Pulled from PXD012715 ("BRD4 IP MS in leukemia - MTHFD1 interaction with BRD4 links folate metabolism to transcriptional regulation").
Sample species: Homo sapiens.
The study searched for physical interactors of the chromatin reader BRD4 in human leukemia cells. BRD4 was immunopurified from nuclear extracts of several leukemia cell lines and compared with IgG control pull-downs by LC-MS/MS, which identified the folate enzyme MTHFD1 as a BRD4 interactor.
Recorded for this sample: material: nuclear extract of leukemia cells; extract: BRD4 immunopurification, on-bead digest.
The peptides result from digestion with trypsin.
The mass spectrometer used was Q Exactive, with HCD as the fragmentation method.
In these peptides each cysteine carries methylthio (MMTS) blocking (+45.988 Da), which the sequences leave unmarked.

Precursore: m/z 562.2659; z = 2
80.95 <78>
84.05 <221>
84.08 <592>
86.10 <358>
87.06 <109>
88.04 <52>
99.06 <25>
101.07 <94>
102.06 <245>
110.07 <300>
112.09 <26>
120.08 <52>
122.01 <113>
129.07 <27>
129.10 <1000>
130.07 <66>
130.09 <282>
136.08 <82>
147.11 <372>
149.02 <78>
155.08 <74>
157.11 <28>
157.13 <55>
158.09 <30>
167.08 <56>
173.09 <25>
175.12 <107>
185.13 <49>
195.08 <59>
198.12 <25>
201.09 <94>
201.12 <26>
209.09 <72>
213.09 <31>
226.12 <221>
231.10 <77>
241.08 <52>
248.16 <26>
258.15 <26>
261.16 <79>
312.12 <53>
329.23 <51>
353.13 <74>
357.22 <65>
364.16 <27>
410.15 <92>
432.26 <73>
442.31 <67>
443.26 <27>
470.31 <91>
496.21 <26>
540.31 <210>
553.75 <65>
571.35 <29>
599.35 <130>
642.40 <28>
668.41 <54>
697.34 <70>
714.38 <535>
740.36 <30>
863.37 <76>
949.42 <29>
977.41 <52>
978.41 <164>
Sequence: RTVIEDCNK
Match probability: 99%
Alternatives: nothing close
PTMs: only the fixed ones
Error: +1.0 ppm
Share of listed intensity explained: 60%
Bond coverage: 6 of 8
From protein: Kinetochore protein Nuf2 (NUF2, Q9BZD4)
Species: Homo sapiens
Assignments: [(84.05, "imm(E-H2O)"), (84.08, "imm(K-NH3)"), (86.10, "imm(L/I)"), (87.06, "imm(N)"), (88.04, "imm(D)"), (102.06, "imm(E)"), (112.09, "imm(R-NH3)"), (129.10, "y1-H2O"), (130.09, "y1-NH3"), (147.11, "y1"), (261.16, "y2"), (329.23, "a3"), (357.22, "b3"), (410.15, "y3"), (442.31, "a4"), (470.31, "b4"), (553.75, "prec-NH3++"), (571.35, "a5"), (599.35, "b5"), (714.38, "b6"), (863.37, "b7")]